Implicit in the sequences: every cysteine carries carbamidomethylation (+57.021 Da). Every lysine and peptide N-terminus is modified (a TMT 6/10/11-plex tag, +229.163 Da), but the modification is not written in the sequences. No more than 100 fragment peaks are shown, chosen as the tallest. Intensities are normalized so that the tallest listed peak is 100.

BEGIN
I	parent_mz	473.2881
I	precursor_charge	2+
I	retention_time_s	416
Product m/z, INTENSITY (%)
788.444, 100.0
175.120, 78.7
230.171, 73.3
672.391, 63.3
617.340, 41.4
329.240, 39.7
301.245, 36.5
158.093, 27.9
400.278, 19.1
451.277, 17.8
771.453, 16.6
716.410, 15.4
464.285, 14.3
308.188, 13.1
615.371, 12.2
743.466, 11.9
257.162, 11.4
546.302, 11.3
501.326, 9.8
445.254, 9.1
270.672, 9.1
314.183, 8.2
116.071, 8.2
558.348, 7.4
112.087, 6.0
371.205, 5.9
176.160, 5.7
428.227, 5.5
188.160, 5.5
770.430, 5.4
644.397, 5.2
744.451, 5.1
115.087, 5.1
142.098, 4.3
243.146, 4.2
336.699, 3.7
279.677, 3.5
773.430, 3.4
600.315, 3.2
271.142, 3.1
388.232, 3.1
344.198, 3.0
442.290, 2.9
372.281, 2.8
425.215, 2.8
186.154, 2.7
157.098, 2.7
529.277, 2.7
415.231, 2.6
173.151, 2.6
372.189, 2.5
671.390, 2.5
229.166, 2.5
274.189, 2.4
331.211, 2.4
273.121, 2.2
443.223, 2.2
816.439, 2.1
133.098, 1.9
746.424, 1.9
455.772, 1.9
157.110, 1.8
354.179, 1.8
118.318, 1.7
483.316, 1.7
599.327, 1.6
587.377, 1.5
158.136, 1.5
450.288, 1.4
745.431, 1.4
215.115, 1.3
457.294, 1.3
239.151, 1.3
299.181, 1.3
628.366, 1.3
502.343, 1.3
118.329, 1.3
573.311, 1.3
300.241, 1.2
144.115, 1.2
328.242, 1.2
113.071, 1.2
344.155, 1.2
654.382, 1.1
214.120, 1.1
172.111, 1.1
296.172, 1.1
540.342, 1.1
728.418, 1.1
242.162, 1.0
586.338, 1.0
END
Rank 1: VATGGGVR
Probability correct: 0.99
Explained intensity: 67% | Backbone bonds with an ion: 7 of 7 | Order not fixed by the main ion series: none
Peaks accounted for: y1 at 175.120, y2 at 274.189, y3 at 331.211, y4 at 388.232, y5 at 445.254, y6 at 546.302, y7 at 617.340, b1 at 329.240, b2 at 400.278, b3 at 501.326, b4 at 558.348, b5 at 615.371, b6 at 672.391, b7 at 771.453, y1-H2O at 157.110, y1-NH3 at 158.093, y2-NH3 at 257.162, y3-NH3 at 314.183, y4-NH3 at 371.205, y5-NH3 at 428.227, y6-NH3 at 529.277, y7-H2O at 599.327, y7-NH3 at 600.315, b3-H2O at 483.316, b4-H2O at 540.342, b6-H2O at 654.382, a1 at 301.245, a2 at 372.281, a5 at 587.377, a6 at 644.397, a7 at 743.466, precursor-H2O++ at 464.285, internal GV at 157.098, internal GGV at 214.120, internal GGGV at 271.142, internal TGGG at 273.121, immonium R-NH3 at 112.087, intact tag at 230.171

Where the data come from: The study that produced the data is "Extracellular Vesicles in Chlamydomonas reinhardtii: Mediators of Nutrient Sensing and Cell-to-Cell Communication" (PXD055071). Sampled organism(s): Chlamydomonas reinhardtii. Digestion protease: trypsin. The instrument was Orbitrap Fusion, and the fragmentation method was HCD.